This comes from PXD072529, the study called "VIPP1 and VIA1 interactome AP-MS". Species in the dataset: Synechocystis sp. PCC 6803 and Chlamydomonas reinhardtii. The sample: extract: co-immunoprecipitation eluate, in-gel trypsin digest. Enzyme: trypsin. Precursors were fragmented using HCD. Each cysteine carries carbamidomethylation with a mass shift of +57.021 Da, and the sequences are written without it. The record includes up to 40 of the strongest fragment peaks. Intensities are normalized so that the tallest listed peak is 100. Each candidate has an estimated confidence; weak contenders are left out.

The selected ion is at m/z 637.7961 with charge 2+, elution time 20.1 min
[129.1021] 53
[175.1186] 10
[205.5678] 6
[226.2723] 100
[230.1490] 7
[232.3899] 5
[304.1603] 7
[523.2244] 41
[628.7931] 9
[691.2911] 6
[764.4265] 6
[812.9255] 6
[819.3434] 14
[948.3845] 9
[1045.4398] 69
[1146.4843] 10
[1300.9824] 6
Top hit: KTPEQEEEER (firm, 99%)
Mods: none | Elemental formula: C51H83N15O23 | Calculated mass: 1273.5786 Da | Matched intensity: 50% | Bond coverage: 7 of 9 | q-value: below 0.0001 | Precursor neutral mass: 1273.578 Da | Stretches of unproven order: none
Peak labels: {"y1": 175.1186, "b2": 230.1490, "y2": 304.1603, "y8^2": 523.2244, "precursor-18^2": 628.7931, "y5": 691.2911, "y6": 819.3434, "y7": 948.3845, "y8": 1045.4398, "y9": 1146.4843}